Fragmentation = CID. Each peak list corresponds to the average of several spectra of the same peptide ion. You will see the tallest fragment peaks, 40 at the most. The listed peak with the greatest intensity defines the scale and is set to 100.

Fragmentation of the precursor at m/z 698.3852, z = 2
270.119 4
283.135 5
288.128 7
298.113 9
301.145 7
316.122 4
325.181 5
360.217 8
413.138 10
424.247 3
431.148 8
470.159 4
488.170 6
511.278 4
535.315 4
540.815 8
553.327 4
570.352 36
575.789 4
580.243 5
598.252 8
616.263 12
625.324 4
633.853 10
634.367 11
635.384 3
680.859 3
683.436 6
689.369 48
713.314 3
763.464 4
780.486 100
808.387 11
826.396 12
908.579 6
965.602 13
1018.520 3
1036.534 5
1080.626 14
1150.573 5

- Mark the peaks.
  y3	360.217
y5	570.352
y6	683.436
y7	780.486
y8	908.579
y9	965.602
y10	1080.626
y10 2+	540.815
y11 2+	633.853
b2	316.122
b3	431.148
b4	488.170
b5	616.263
b6	713.314
b7	826.396
b9	1036.534
b10	1150.573
b10 2+	575.789
b11 2+	625.324
y5-NH3	553.327
y7-NH3	763.464
b2-H2O	298.113
b3-H2O	413.138
b4-H2O	470.159
b5-H2O	598.252
b7-H2O	808.387
b9-H2O	1018.520
a2	288.128
p-H2O 2+	689.369
internal DGK	301.145
internal PIN	325.181
internal PINV	424.247
internal PLPIN	535.315

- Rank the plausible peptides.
  EWDGKPLPINVK - secure, 99%

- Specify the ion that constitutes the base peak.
  Identity of m/z 780.486: y7 - the last 7 residues (PLPINVK), charge 1+.

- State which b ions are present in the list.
  b2, b3, b4, b5, b6, b7, b9, b10 and b11.

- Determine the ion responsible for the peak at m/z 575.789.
  What appears at m/z 575.789 is b10 2+, namely the first 10 residues (EWDGKPLPIN), charge 2+.

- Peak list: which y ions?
  y3, y5, y6, y7, y8, y9, y10 and y11.